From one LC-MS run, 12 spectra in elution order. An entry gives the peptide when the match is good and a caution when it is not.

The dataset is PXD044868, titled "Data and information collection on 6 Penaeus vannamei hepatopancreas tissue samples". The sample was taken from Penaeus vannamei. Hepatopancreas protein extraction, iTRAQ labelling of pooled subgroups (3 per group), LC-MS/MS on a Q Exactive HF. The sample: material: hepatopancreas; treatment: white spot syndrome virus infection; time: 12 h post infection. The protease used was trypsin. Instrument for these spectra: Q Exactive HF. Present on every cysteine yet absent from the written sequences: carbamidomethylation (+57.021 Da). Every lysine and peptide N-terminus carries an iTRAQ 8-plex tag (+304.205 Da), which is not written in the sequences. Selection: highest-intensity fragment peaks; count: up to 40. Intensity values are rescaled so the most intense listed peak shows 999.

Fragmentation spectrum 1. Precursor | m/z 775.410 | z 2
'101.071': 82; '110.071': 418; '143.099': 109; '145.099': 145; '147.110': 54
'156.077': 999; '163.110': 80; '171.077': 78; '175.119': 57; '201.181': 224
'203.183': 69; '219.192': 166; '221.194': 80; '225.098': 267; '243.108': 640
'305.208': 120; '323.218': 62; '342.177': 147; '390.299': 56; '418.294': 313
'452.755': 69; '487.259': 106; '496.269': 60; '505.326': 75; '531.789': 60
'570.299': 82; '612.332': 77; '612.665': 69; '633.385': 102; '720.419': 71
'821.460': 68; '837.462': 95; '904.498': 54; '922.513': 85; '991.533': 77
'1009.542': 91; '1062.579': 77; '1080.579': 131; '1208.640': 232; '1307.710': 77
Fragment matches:
y1+ +H	156.077
y2+ +S	243.108
y3+ +V	342.177
b1+ +L	418.294
b2+ +S	505.326
b3+ +Q	633.385
b4+ +S	720.419
b5+ +T	821.460
b6+ +T	922.513
b7+ +S	1009.542
b8+ +A	1080.579
b9+ +Q	1208.640
b10+ +V	1307.710
y2-H2O+	225.098
b6-H2O+	904.498
b7-H2O+	991.533
b8-H2O+	1062.579
a1+	390.299
Imm-Q	101.071
Imm-H	110.071
Interpretation: LSQSTTSAQVSH 0.99
Monoisotopic mass: 1548.8051 Da | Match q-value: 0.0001 | Cleavage: one end was not made by the enzyme | Residues whose order the peaks leave open: none

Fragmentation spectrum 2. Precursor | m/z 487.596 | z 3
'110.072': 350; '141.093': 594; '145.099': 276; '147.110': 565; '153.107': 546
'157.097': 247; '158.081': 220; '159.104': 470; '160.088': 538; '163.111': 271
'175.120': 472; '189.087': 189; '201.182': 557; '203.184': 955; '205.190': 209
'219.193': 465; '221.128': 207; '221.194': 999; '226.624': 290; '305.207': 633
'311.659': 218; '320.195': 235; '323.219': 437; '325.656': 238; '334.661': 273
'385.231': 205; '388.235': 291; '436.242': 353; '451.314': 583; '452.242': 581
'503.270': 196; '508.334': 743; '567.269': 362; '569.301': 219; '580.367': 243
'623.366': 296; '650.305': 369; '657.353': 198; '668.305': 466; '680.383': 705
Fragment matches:
y1+ +K	451.314
y2+ +G	508.334
y3+ +D	623.366
y4+ +G	680.383
b1+ +M(+15.99)	452.242
b2+ +D	567.269
y5-H2O++	388.235
b2-CH4SO+	503.270
b3-H2O+	650.305
cleaved tag	305.207
Interpretation: M(+15.99)DTLGDGK 0.99
Monoisotopic mass: 1459.7802 Da | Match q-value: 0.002 | Cleavage: one end was not made by the enzyme | Residues whose order the peaks leave open: T3-L4

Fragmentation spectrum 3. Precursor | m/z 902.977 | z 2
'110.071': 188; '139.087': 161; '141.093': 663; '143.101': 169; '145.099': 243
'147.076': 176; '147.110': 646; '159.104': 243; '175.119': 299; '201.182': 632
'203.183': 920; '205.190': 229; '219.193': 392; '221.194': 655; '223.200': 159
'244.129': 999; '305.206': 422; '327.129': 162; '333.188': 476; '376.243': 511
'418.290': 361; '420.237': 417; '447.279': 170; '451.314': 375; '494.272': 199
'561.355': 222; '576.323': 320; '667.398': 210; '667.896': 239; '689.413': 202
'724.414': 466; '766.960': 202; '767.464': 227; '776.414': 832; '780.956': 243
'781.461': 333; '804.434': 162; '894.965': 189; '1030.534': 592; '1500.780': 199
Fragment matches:
y1+ +K	451.314
b1+ +D	420.237
Interpretation: DGAGFIECAQK at M+1 0.25

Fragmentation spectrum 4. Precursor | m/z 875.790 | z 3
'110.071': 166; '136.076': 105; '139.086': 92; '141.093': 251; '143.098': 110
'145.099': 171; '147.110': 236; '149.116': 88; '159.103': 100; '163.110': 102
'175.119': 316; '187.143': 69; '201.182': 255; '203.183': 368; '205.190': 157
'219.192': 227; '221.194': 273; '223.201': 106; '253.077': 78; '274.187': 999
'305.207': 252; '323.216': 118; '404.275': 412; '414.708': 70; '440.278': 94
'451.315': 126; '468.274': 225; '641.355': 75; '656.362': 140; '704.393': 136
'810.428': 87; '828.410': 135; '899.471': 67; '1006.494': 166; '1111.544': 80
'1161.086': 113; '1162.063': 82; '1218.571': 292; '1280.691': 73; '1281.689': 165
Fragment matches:
y1+ +R	175.119
y2+ +V	274.187
y8+	1006.494
y10+ +PD	1218.571
y12++ +FK	899.471
y16++	1111.544
b1+ +V	404.275
b3+ +HD	656.362
b5+ +GD	828.410
b5++	414.708
b7++ +FK	704.393
b9++ +PD	810.428
Imm-H	110.071
Interpretation: VHDGDFKPDFENQVDVR 0.90
Monoisotopic mass: 2624.3444 Da | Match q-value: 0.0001 | Cleavage: one end was not made by the enzyme | Residues whose order the peaks leave open: H2-D3, G4-D5, F6-K7, P8-D9, F10-D15

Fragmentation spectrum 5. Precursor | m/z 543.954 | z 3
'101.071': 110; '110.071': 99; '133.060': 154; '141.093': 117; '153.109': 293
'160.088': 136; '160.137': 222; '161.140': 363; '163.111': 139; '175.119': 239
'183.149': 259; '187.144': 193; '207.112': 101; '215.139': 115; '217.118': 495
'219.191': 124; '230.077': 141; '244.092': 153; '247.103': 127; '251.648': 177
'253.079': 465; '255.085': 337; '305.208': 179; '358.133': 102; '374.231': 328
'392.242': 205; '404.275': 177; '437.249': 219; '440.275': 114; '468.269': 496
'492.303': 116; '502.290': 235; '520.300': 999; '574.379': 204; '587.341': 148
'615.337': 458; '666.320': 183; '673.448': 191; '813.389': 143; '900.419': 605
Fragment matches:
y1+ +R	175.119
y3+ +YV	437.249
y5+ +ND	666.320
y6+ +F	813.389
y7+ +S	900.419
b1+ +S	392.242
b2+ +Q	520.300
b2-H2O+	502.290
a2+	492.303
Imm-Q	101.071
Interpretation: SQPLSFNDYVR 0.99
Monoisotopic mass: 1628.8465 Da | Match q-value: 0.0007 | Cleavage: one end was not made by the enzyme | Residues whose order the peaks leave open: P3-L4, N7-D8, Y9-V10

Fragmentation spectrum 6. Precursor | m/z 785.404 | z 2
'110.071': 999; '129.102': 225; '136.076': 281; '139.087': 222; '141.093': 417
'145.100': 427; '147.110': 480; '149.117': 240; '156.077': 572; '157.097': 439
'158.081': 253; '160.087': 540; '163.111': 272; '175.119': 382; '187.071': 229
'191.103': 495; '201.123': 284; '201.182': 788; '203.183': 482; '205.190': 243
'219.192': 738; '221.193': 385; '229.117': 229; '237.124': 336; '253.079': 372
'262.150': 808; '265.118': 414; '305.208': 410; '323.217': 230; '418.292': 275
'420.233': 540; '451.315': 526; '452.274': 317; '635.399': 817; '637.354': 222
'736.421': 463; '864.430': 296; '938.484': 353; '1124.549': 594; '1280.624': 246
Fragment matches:
y2+ +TA	191.103
b1+ +F	452.274
b4+ +AGG	637.354
b5+ +V	736.421
b7+ +SD	938.484
b9+ +GE	1124.549
b11+ +VG	1280.624
cleaved tag	305.208
Interpretation: FAGGVSDGEVGVTA 0.99
Monoisotopic mass: 1568.7989 Da | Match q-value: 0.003 | Cleavage: one end was not made by the enzyme | Residues whose order the peaks leave open: A2-G4, S6-D7, G8-E9, V10-G11, T13-A14

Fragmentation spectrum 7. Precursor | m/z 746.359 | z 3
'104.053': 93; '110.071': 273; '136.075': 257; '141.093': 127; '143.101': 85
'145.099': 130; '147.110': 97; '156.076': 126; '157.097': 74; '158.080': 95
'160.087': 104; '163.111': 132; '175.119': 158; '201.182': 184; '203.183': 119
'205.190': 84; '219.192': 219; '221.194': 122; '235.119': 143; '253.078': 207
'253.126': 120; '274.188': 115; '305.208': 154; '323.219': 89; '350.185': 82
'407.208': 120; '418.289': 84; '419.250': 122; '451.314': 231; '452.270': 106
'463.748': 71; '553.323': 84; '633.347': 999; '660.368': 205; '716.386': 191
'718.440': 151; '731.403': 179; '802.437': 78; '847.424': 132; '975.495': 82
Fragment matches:
y1+ +R	175.119
y2+ +V	274.188
y6+	660.368
y7+ +A	731.403
y8+ +A	802.437
b2+ +FT	553.323
b3+ +Y	716.386
b4+ +M	847.424
b5+ +Q	975.495
Imm-M	104.053
Imm-Y	136.075
Interpretation: FTYMQTDEDAAGTVEVR 0.99
Monoisotopic mass: 2236.0625 Da | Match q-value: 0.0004 | Cleavage: one end was not made by the enzyme | Residues whose order the peaks leave open: F1-T2, T6-D9, G12-E15

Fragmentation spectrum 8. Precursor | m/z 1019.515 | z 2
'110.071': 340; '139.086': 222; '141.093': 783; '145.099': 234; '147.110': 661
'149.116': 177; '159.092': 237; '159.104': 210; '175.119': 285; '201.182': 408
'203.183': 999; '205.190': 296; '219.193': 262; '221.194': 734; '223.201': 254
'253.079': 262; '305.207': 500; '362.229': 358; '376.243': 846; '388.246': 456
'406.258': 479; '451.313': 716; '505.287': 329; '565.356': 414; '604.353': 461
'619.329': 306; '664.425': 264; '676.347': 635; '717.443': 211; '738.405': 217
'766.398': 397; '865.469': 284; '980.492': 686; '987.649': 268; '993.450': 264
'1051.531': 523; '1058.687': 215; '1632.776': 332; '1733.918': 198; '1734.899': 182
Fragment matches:
y1+ +R	175.119
y6+	676.347
y9+ +AMD	993.450
y15+	1632.776
b1+ +T	406.258
Interpretation: TPSQVIDAMDMPSSVR 0.75

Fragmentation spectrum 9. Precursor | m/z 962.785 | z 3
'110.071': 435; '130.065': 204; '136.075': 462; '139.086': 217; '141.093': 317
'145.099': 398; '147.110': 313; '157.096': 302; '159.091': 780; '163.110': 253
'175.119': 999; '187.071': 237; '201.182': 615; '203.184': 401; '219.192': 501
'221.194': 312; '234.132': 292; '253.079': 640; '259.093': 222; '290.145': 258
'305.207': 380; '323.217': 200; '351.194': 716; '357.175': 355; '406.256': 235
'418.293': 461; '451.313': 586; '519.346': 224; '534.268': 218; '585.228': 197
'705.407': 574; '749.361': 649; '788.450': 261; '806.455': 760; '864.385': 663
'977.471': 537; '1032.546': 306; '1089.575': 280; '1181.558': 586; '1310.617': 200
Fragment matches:
y1+ +R	175.119
y2+ +D	290.145
y4+ +MI	534.268
y6+ +SQ	749.361
y7+ +D	864.385
y8+ +I	977.471
y10+ +GF	1181.558
b1+ +T	406.256
b2+ +L	519.346
b4+ +GE	705.407
b5+ +T	806.455
b7+ +PE	1032.546
b8+ +G	1089.575
b5-H2O+	788.450
int(GE)	187.071
int(EE)	259.093
int(PEGWD)	585.228
Imm-W	159.091
Interpretation: TLGETPEGWDGEEGFIDSQMIDR 0.99
Monoisotopic mass: 2885.3332 Da | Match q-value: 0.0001 | Cleavage: one end was not made by the enzyme | Residues whose order the peaks leave open: G3-E4, P6-E7, W9-E13, G14-F15, S18-Q19, M20-I21

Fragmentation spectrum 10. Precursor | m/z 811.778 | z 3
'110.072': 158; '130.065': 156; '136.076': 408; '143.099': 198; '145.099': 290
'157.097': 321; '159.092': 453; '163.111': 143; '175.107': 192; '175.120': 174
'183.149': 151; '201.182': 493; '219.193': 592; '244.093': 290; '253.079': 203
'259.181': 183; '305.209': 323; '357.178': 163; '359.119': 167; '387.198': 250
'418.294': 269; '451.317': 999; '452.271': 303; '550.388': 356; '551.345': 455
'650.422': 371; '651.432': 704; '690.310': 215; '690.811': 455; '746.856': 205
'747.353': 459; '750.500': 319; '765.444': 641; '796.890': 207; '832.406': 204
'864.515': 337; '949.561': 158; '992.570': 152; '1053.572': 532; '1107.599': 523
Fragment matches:
y1+ +K	451.317
y2+ +V	550.388
y3+ +T	651.432
y4+ +V	750.500
b2+ +FV	551.345
b3+ +V	650.422
b4+ +D	765.444
b5+ +V	864.515
b6+ +Q	992.570
b7+ +D	1107.599
int(AN(+0.98)G)	244.093
int(N(+0.98)GGE)	359.119
Interpretation: FVVDVQDFAN(+0.98)GGEVTVK 0.65; or FVVDVQDFANGGEVTVK at M+1 0.25

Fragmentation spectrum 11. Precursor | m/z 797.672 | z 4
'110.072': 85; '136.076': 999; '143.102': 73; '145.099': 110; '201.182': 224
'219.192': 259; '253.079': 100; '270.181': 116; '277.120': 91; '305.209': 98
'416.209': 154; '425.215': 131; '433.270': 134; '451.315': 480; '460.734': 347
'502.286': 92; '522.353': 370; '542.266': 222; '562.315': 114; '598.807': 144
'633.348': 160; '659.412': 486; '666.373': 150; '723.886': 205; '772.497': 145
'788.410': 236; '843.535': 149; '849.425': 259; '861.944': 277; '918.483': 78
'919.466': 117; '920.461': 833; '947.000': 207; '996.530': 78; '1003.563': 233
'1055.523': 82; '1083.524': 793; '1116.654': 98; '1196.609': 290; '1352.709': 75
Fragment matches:
y1+ +K	451.315
y2+ +A	522.353
y3+ +H	659.412
y4+ +I	772.497
y5+ +A	843.535
y6+ +C	1003.563
y6++	502.286
y7+ +L	1116.654
y9++ +TN	666.373
y10++ +D	723.886
y11++ +E	788.410
y12++ +F	861.944
y13++ +L	918.483
y14++ +G	947.000
y15++ +V	996.530
b1+ +Q	433.270
b2+ +E	562.315
b3+ +A	633.348
b5+ +SE	849.425
b6+ +A	920.461
b7+ +Y	1083.524
b8+ +L	1196.609
b10+ +VG	1352.709
a7+	1055.523
int(LVG)	270.181
int(FE)	277.120
Imm-H	110.072
Imm-Y	136.076
Interpretation: QEASEAYLVGLFEDTNLCAIHAK 0.99
Monoisotopic mass: 3186.6481 Da | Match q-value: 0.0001 | Cleavage: one end was not made by the enzyme | Residues whose order the peaks leave open: S4-E5, T15-N16

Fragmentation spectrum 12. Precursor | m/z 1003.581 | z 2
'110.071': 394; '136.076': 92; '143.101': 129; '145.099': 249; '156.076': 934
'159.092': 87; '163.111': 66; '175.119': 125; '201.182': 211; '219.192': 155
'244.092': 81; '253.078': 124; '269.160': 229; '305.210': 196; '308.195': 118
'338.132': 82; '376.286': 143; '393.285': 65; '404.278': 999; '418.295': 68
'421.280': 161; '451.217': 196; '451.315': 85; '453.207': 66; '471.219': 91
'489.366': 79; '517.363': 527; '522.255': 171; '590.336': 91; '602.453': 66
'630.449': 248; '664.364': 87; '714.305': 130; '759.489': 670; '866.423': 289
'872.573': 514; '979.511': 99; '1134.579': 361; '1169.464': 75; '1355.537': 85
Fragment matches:
y1+ +H	156.076
y2+ +L	269.160
y4+ +SD	471.219
y6+ +NE	714.305
y10+	1134.579
b1+ +V	404.278
b2+ +L	517.363
b3+ +I	630.449
b4+ +E	759.489
b5+ +L	872.573
y4-H2O+	453.207
a1+	376.286
a2+	489.366
a3+	602.453
int(NE)	244.092
int(LPP)	308.195
int(LPPL)	421.280
int(PPLINE)	664.364
Imm-H	110.071
cleaved tag	305.210
Interpretation: VLIELPPLINESDLH 0.99
Monoisotopic mass: 2005.1402 Da | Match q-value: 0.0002 | Cleavage: one end was not made by the enzyme | Residues whose order the peaks leave open: P6-I9, N10-E11, S12-D13